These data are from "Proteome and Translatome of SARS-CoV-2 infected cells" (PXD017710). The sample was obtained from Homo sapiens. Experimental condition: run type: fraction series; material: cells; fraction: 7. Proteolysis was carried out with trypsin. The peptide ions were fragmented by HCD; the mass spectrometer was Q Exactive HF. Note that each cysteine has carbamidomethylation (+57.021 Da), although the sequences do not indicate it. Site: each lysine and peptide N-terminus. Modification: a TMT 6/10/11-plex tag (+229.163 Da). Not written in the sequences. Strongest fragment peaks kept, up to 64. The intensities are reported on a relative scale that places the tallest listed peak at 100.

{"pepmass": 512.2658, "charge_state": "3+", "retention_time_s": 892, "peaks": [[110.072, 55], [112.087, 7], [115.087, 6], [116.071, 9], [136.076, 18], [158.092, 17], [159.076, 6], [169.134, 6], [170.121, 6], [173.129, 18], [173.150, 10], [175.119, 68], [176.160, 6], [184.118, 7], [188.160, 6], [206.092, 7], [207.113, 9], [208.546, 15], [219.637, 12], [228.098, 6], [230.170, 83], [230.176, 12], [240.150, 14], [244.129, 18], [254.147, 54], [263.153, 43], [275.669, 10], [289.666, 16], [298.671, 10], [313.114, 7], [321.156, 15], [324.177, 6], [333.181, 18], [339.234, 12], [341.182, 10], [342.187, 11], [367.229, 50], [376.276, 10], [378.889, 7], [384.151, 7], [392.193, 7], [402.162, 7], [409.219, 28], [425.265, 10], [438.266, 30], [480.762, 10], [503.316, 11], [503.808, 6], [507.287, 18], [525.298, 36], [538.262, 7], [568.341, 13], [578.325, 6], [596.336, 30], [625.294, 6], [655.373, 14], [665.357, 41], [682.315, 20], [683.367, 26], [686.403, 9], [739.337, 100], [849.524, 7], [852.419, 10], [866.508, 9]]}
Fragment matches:
y1 +R 175.119
y3 +AY 409.219
y4 +E 538.262
y5 +S 625.294
y6 +G 682.315
y7 +G 739.337
y8 +I 852.419
b1 +H 367.229
b1 2+ 184.118
b2 +A 438.266
b2 2+ 219.637
b3 +S 525.298
b3 2+ 263.153
b4 +A 596.336
b4 2+ 298.671
b5 +S 683.367
b5 2+ 342.187
y1-NH3 158.092
y2-NH3 321.156
y3-NH3 392.193
b3-H2O 507.287
b3-H2O 2+ 254.147
b4-H2O 578.325
b4-H2O 2+ 289.666
b5-H2O 665.357
b5-H2O 2+ 333.181
a1 339.234
a4 568.341
a5 655.373
int. AS 159.076
imm. H 110.072
imm. R-NH3 112.087
imm. Y 136.076
tag ion 230.170
Candidate peptides:
1. HASASIGGSEAYR (confidence 0.99)
Modifications: only the fixed ones
Bond coverage: 11 of 12
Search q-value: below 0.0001
Protein match: Peptide chain release factor 1-like, mitochondrial (MTRF1L, Q9UGC7)
Organism: Homo sapiens
Measured neutral mass: 1533.776 Da